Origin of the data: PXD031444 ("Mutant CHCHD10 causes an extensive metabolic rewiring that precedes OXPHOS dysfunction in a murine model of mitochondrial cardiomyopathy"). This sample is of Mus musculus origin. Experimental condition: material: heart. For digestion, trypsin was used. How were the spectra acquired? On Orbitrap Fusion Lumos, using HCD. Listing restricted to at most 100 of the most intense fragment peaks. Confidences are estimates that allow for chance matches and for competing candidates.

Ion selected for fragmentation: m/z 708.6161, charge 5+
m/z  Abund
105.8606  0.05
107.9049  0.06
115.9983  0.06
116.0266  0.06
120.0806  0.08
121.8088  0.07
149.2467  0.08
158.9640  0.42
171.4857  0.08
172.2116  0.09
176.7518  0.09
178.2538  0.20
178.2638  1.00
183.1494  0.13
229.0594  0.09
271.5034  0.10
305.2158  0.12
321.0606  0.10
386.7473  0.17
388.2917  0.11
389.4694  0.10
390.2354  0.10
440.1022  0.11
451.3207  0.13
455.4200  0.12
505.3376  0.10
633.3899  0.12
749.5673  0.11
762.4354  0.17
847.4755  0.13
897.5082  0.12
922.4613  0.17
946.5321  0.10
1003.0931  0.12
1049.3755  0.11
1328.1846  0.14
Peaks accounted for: y1 +K[TMTpro] = 451.3207, b2 +[TMTpro]-LS = 505.3376, b3 +Q = 633.3899, b4 +E = 762.4354, b5 +C[Carbamidomethyl] = 922.4613, b9(2+) = 847.4755, b11(2+) +VV = 946.5321, b12(2+) +L = 1003.0931, intact tag = 305.2158
Assignment: [TMTpro]-LSQEC[Carbamidomethyl]PIK[TMTpro]EVVLYVK[TMTpro]EEMK[TMTpro], strong, 90%
Mods: a TMTpro tag on the N-terminus, carbamidomethylation on C5, a TMTpro tag on K8, a TMTpro tag on K15 and a TMTpro tag on K19
Theoretical neutral mass: 3538.0297 Da
Precursor error: +4.1 ppm
Bond coverage: 8 of 18
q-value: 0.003
Protein match: eIF5-mimic protein 1 (Bzw2, Q91VK1)
Residues: 266-284
Order not shown by the fragments: L1-S2, P6-E9, Y13-M18